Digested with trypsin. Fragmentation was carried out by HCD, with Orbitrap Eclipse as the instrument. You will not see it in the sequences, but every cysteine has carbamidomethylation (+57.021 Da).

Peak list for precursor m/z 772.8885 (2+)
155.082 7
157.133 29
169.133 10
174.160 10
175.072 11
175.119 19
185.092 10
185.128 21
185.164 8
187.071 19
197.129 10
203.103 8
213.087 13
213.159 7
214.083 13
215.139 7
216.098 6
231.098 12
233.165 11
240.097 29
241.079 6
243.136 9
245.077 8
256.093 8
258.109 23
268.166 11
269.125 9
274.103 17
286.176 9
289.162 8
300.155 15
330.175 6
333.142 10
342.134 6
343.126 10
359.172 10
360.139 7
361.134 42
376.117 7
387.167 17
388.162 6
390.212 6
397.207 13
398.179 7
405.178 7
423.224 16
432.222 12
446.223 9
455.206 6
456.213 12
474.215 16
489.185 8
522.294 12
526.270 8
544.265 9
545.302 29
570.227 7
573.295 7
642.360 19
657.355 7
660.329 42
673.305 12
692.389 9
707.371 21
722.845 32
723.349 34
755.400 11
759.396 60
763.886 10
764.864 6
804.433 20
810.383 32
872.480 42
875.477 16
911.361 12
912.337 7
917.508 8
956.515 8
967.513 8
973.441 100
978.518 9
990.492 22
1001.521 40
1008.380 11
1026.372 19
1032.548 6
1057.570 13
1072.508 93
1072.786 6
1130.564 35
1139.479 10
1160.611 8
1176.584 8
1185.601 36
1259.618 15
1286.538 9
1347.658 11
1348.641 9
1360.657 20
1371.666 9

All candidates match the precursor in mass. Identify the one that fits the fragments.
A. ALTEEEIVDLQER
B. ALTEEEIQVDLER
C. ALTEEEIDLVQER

A = ALTEEEIVDLQER. Series b and y, matched ions: 14 for A, 11 for B and 12 for C.

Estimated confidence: high
Fragment annotation:
| m/z | ion |
|---|---|
| 759.396 | y6 |
| 660.329 | y5 |
| 872.480 | y7 |
| 1001.521 | y8 |
| 1130.564 | y9 |
| 545.302 | y4 |
| 157.133 | a2 |
| 185.128 | b2 |
| 1360.657 | y11 |
| 175.119 | y1 |
| 1259.618 | y10 |
| 397.207 | b4-H2O |
| 673.305 | b6 |
| 432.222 | y3 |
| 268.166 | b3-H2O |
| 763.886 | parent-H2O^2 |
| 544.265 | b5 |
| 286.176 | b3 |
| 489.185 | internal TEEE |
| 360.139 | internal TEE |